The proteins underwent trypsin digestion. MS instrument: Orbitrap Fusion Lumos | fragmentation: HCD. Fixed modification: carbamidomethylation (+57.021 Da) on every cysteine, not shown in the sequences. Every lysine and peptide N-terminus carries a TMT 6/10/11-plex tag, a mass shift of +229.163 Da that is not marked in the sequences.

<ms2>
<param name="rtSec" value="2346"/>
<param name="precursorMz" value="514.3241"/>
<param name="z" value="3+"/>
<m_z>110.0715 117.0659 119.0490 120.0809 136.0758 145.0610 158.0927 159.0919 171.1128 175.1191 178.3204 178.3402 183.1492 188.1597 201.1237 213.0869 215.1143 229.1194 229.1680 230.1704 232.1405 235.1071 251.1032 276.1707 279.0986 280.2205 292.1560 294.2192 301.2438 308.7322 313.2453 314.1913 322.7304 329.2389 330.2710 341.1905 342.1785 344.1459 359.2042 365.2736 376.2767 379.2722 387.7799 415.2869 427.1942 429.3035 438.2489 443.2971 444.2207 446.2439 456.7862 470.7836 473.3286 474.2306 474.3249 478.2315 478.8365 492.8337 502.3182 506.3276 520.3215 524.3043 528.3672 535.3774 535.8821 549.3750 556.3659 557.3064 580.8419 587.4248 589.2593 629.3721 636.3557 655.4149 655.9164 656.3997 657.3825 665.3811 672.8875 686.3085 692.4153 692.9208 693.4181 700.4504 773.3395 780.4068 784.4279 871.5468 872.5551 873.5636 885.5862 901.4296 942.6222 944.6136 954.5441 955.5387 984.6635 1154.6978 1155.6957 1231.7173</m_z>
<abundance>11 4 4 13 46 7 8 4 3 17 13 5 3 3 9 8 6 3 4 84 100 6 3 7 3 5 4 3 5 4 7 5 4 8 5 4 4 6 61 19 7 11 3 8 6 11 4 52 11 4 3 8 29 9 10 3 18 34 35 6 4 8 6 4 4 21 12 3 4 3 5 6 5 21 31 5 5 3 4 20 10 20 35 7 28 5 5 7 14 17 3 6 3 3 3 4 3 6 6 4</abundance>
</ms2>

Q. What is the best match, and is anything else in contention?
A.
  KGIQVLPDGR, near certain

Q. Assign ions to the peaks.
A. 175.1191 is y1 | 232.1405 is y2 | 444.2207 is y4 | 557.3064 is y5 | 784.4279 is y7 | 954.5441 is y9 | 587.4248 is b1 | 294.2192 is b1++ | 322.7304 is b2++ | 379.2722 is b3++ | 885.5862 is b4 | 443.2971 is b4++ | 984.6635 is b5 | 492.8337 is b5++ | 549.3750 is b6++ | 655.4149 is b8++ | 158.0927 is y1-NH3 | 215.1143 is y2-NH3 | 427.1942 is y4-NH3 | 230.1704 is intact tag | 655.9164 is b8++ isotope

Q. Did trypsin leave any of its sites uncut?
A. Yes; the enzyme missed 1, after K1.